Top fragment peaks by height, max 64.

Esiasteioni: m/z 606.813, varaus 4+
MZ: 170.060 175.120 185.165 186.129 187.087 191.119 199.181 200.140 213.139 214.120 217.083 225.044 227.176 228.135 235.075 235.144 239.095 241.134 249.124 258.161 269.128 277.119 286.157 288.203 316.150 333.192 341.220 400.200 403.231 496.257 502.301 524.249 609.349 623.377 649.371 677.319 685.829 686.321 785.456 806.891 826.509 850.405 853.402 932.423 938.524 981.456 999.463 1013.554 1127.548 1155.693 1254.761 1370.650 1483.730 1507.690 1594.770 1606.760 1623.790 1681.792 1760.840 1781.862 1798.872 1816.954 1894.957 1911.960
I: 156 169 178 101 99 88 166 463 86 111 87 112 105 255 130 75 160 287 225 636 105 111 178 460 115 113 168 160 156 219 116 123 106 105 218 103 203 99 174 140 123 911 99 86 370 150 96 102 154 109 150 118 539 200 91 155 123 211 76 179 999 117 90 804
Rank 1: WVNILVSELNEKEQHGSQWK, probability 99%
Calculated monoisotopic mass: 2423.2234 Da | Share of listed intensity explained: 59% | Backbone bonds with an ion: 11 of 19 | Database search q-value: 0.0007 | Taxon: Enterobacter cloacae | Order not shown by the fragments: W1-V2, N10-E11, E13-Q18, W19-K20
Assignments: 199.181: int. IL-CO, 200.140: int. NI-CO, 214.120: int. VN, 217.083: int. SE, 227.176: int. IL, 228.135: int. NI, 258.161: a2+, 286.157: b2+, 316.150: int. VSE, 333.192: y2+, 341.220: int. NIL, 400.200: b3+, 496.257: b4-NH3+, 609.349: b5-NH3+, 677.319: y11-NH3++, 685.829: y11++, 806.891: y13++, 850.405: y14++, 853.402: y7-NH3+, 981.456: y8-H2O+, 999.463: y8+, 1127.548: y9+, 1370.650: y11+, 1483.730: y12+, 1594.770: y13-H2O+, 1681.792: y14-H2O+, 1781.862: y15-NH3+, 1798.872: y15+, 1911.960: y16+

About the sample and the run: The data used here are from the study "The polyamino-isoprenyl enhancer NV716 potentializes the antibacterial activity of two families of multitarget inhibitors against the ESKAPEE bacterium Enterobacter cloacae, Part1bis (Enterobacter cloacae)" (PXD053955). The sample under study is from Enterobacter cloacae. The study tests whether the membrane-permeabilizing enhancer NV716 lets oxadiazolone (OX) and cyclipostin/cyclophostin (CyC) inhibitors act on Enterobacter cloacae. It identifies their protein targets by click-chemistry activity-based protein profiling. Cultures were treated with alkyne probes iBPyneOX or CyC32yne plus NV716, or DMSO plus NV716 as the control. Biotin-clicked proteins were enriched on streptavidin and compared by label-free quantification. Sample details: strain: ATCC 23355; material: cell lysate; extract: streptavidin enrichment of click-labelled proteins. Digested with trypsin. The peptides were measured on Q Exactive Plus. Multiply charged fragments may be listed at their singly charged m/z, since the data were charge-deconvoluted.